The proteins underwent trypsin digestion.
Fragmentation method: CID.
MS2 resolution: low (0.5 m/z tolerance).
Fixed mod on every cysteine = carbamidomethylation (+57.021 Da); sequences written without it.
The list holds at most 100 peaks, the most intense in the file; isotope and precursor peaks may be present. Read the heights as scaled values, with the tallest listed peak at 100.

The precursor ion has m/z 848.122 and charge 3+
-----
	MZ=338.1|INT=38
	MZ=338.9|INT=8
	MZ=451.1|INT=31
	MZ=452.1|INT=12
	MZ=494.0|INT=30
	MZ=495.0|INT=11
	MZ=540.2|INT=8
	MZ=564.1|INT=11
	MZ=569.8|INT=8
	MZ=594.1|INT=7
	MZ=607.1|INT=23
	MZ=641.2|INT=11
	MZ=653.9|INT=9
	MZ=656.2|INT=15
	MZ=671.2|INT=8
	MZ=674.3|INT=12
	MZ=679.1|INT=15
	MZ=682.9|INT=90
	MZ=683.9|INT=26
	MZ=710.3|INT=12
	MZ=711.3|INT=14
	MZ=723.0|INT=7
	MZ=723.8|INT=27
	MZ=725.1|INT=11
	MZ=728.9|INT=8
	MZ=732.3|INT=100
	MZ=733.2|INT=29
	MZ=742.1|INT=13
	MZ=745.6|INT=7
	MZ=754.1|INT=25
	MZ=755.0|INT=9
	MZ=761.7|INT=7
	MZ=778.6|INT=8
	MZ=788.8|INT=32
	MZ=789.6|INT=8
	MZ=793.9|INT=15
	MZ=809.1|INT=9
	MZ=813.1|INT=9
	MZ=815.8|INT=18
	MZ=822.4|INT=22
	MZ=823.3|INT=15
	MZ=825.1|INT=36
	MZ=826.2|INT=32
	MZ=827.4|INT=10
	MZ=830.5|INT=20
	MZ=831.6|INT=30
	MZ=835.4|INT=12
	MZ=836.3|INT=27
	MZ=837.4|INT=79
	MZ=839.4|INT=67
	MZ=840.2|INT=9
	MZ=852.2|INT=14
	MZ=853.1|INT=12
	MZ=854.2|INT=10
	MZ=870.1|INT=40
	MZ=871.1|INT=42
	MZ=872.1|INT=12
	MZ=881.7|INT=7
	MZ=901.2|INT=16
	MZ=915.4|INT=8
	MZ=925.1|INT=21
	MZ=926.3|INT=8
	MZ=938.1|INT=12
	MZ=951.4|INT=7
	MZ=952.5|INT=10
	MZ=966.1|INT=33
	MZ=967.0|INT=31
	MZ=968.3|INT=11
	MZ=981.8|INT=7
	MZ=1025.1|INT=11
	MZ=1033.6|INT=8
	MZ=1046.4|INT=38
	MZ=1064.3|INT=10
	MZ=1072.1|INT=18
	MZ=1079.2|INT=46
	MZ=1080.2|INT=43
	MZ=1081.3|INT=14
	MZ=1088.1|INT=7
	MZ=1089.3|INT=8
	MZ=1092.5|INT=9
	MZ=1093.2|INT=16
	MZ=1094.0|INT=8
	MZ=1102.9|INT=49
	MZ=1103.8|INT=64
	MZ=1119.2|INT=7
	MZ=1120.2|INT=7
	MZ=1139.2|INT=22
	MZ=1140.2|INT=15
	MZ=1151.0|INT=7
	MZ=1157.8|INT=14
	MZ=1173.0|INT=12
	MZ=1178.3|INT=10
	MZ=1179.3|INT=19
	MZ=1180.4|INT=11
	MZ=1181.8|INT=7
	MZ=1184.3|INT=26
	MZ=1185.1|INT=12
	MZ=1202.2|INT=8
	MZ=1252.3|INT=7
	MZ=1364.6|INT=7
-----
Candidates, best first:
  AAVSALQTQPIVNAVIDGDDIIYR: 0.99
Calculated monoisotopic mass: 2541.3439 Da; Explained intensity: 41%
Annotation: 338.1 = y2, 451.1 = y3, 564.1 = y4, 679.1 = y5, 793.9 = y6, 966.1 = y8, 1079.2 = y9, 540.2 = y9(2+), 1178.3 = y10, 951.4 = y17(2+), 1072.1 = y19(2+), 1151.0 = y21(2+), 641.2 = b7, 742.1 = b8, 870.1 = b9, 1179.3 = b12, 1364.6 = b14, 682.9 = b14(2+), 732.3 = b15(2+), 788.8 = b16(2+), 1046.4 = b21(2+), 1102.9 = b22(2+), 1184.3 = b23(2+), 725.1 = b8-NH3, 852.2 = b9-H2O, 837.4 = b17-H2O(2+) or y15(2+), 452.1 = y3 isotope, 1180.4 = b12 isotope